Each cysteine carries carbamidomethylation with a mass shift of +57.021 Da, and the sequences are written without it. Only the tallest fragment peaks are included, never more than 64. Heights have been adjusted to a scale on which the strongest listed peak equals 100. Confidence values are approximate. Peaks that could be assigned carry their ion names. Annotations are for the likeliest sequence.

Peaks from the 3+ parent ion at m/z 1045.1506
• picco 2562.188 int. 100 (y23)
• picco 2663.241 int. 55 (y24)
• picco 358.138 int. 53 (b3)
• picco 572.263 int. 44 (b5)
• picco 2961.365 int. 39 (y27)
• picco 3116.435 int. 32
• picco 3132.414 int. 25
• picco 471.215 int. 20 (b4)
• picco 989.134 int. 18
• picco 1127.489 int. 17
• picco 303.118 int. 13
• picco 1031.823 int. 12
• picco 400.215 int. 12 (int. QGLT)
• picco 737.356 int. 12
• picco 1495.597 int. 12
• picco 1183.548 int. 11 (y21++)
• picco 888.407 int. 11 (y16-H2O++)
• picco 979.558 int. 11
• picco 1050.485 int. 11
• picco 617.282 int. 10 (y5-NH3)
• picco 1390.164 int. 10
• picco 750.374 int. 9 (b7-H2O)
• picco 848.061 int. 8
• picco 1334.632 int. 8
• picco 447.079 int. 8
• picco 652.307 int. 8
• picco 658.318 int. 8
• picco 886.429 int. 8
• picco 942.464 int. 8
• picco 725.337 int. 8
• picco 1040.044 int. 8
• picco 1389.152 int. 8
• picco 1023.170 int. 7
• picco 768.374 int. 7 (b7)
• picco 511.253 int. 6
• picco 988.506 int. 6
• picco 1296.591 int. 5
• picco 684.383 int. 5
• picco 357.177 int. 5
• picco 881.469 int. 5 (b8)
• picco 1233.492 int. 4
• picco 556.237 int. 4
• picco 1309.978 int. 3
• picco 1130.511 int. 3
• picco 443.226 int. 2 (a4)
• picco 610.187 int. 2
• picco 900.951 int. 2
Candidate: [+43.0058]-EQGLTPVLCIGETEAENEAGKTEEVCAR - 0.40

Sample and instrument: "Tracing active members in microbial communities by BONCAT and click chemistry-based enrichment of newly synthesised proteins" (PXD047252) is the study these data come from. The study's record names Saccharomyces cerevisiae and Escherichia coli str. K-12 substr. W3110. Recorded for this sample: extract: newly synthesised protein eluate (amino acid-blocked streptavidin beads). Protease for the digest: trypsin. The data come from Bruker Daltonics timsTOF series.